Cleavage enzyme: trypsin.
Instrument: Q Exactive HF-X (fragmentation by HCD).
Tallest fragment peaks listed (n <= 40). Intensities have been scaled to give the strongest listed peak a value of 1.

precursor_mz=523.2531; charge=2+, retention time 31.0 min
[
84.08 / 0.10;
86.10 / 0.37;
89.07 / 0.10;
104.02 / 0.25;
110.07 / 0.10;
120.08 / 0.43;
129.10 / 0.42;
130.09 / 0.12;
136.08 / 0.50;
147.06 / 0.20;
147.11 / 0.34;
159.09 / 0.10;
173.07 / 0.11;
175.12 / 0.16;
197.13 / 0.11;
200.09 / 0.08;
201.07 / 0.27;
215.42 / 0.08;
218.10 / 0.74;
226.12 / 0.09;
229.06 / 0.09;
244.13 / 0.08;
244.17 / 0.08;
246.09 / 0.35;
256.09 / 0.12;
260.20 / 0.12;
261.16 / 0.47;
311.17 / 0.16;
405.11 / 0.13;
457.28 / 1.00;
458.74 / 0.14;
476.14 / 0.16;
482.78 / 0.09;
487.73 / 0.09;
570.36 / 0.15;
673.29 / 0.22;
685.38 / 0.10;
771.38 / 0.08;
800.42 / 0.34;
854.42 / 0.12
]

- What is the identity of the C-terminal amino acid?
  That is lysine (K).

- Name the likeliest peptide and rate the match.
  AC(pam)DDIPVNK
Reliability: 90%

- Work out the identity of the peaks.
  immonium K-NH3 at 84.08, immonium L/I at 86.10, y1-H2O at 129.10, y1-NH3 at 130.09, y1 at 147.11, int(PV) at 197.13, a2 at 218.10, y2-NH3 at 244.13, b2 at 246.09, y2 at 261.16, int(PVN) at 311.17, int(C(pam)DD) at 405.11, y4 at 457.28, b4 at 476.14, y8 2+ at 487.73, y5 at 570.36, y6 at 685.38, y7 at 800.42

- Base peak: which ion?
  That peak, m/z 457.28, is y4: the last 4 residues (PVNK), charge 1+.